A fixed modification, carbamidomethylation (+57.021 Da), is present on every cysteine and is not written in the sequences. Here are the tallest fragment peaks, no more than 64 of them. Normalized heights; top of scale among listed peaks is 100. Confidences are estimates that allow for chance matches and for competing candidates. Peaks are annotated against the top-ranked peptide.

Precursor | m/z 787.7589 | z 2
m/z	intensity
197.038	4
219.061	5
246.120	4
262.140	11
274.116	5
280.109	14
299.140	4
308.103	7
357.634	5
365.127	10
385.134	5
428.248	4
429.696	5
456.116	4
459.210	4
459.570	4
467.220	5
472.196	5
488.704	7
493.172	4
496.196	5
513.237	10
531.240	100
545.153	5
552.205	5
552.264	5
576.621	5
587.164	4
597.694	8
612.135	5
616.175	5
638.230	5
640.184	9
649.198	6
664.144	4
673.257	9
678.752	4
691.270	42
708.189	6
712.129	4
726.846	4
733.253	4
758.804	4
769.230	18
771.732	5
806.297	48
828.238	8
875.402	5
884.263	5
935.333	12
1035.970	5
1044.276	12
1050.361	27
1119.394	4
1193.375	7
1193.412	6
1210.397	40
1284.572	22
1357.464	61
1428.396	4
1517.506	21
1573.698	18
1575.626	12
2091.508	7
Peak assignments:
ion	m/z
y2+ +DK	262.140
y5+ +PGD	531.240
y6+ +C	691.270
y7+ +D	806.297
y8+ +E	935.333
y9+ +D	1050.361
y10+ +C	1210.397
y11+ +F	1357.464
y12+ +C	1517.506
b3+ +GCF	365.127
b5+ +CD	640.184
b6+ +E	769.230
b7+ +D	884.263
b8+ +C	1044.276
b12+	1428.396
y5-H2O+	513.237
y6-H2O+	673.257
y10-NH3+	1193.375
int PGDD	385.134
Top hit: GCFCDEDCPGDDK
Assignment confidence: very strong, 99%
Alternatives: nothing close
Mods: only the fixed ones; Calculated monoisotopic mass: 1573.5119 Da; Bond coverage: 10 of 12; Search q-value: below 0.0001; Order not fixed by the main ion series: P9-D11

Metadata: Digestion was done with trypsin. Measured on timsTOF Pro.